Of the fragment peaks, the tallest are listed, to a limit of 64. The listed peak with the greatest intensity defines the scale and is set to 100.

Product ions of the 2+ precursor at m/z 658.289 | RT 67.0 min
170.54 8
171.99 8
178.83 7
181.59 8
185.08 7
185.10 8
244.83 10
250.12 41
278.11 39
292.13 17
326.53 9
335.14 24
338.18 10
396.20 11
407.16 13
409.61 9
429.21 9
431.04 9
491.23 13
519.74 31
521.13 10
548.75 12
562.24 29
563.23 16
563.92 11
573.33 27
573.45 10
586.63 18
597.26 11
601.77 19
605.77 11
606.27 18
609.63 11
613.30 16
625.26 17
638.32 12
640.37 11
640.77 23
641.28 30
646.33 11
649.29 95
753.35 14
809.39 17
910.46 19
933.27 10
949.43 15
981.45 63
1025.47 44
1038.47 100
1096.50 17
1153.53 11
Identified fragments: 625.26: y7; 753.35: y8; 981.45: y10; 491.23: y10^2; 1038.47: y11; 519.74: y11^2; 278.11: b2; 335.14: b3; 563.23: b5; 949.43: b9; 1096.50: b10; 548.75: b10^2; 605.77: b12^2; 597.26: b12-17^2; 250.12: a2; 649.29: p-18^2
Assignment: NYGPMKSGNFGGS
Estimated probability: 99%
Formula: C56H82N16O19S
Share of listed intensity explained: 51%
Bond coverage: 7 of 12
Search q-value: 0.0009
Species: Homo sapiens
Measured neutral mass: 1314.563 Da

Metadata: Organism(s): Homo sapiens. Conditions of this sample: material: peripheral blood mononuclear cells; clinical group: acute myeloid leukemia; extract: HLA-bound peptides (immunoprecipitation). The analysis was done without digesting the sample with a protease. Peptide fragmentation: CID.